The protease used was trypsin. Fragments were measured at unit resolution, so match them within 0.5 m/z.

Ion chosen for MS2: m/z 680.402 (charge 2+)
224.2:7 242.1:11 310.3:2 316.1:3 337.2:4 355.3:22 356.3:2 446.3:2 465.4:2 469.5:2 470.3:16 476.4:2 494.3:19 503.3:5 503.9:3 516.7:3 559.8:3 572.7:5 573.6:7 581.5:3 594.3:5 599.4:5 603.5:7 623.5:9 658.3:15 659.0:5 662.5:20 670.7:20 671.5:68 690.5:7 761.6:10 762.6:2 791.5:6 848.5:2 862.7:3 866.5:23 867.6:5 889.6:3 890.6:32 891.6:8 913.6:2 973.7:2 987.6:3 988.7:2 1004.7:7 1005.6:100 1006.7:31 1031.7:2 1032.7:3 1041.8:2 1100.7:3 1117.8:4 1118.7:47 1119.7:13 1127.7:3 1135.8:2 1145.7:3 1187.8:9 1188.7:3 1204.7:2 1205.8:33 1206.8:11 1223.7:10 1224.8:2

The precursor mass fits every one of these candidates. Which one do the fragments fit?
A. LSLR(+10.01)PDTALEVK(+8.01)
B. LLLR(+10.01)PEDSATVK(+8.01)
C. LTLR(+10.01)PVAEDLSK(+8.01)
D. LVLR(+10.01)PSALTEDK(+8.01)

Final answer: C, LTLR(+10.01)PVAEDLSK(+8.01).

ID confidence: 99%
Fragment annotation: 224.2 [y2-H2O] | 242.1 [y2] | 310.3 [b3-H2O] | 355.3 [y3] | 356.3 [y3 isotope] | 470.3 [y4] | 476.4 [b4-H2O] | 494.3 [b4] | 599.4 [y5] | 662.5 [a6] | 671.5 [p-H2O 2+] | 690.5 [b6] | 761.6 [b7] | 762.6 [b7 isotope] | 848.5 [y8-H2O] | 862.7 [a8] | 866.5 [y8] | 867.6 [y8 isotope] | 890.6 [b8] | 891.6 [b8 isotope] | 987.6 [b9-H2O] | 1005.6 [b9] | 1006.7 [b9 isotope] | 1032.7 [y9] | 1100.7 [b10-H2O] | 1118.7 [b10] | 1119.7 [b10 isotope] | 1127.7 [y10-H2O] | 1145.7 [y10] | 1187.8 [b11-H2O] | 1205.8 [b11] | 1206.8 [b11 isotope]